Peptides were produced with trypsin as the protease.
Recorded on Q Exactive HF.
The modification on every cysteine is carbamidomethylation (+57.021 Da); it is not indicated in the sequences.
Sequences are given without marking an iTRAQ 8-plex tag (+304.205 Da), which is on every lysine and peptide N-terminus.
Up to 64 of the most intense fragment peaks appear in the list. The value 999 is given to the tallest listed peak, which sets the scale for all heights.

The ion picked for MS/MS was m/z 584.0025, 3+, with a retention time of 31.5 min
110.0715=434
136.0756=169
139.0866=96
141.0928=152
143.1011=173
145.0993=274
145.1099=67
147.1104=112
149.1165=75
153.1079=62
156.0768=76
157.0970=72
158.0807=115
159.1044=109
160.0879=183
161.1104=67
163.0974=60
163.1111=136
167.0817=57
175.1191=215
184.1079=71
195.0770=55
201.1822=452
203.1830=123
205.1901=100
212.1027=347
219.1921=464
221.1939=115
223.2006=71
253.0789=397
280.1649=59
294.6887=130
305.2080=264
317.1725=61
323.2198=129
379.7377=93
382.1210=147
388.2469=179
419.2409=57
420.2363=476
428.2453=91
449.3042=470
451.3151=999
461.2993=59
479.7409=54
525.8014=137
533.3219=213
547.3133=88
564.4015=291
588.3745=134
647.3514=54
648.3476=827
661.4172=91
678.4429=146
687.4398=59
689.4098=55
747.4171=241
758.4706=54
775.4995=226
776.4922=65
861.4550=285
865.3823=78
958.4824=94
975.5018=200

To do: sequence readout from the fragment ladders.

Since the precursor at m/z 584.0025 has charge 3+, its neutral mass is 1748.986 Da.

y series, reading in from the C-terminus, initial value water plus a proton (19.018):
y1 451.3151: +432.2973 = K(+304.21)
y2 564.4015: +113.0864 = L/I
y3 678.4429: +114.0414 = N
y4 775.4995: +97.0566 = P
From: last y ion; to: whole peptide (MH+); difference: 974.49 = a gap, left open

b ions, from the N-terminus, starting at a proton (1.007):
b1 420.2363: +419.2290 = D with the terminal +304.21
b2 533.3219: +113.0856 = L/I
b3 648.3476: +115.0257 = D
b4 747.4171: +99.0695 = V
b5 861.4550: +114.0379 = N
b6 975.5018: +114.0468 = N

The peptide assignment is DLDVNNPNIK, for which the calculated mass is 1748.988 Da. The mass differences alone cannot distinguish L from I.

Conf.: firm, 99%
Peak assignments: {"y1": 451.3151, "y2": 564.4015, "y3": 678.4429, "y4": 775.4995, "y4++": 388.2469, "b1": 420.2363, "b2": 533.3219, "b3": 648.3476, "b4": 747.4171, "b5": 861.4550, "b6": 975.5018, "y3-NH3": 661.4172, "y4-NH3": 758.4706, "y4-NH3++": 379.7377, "b6-NH3": 958.4824}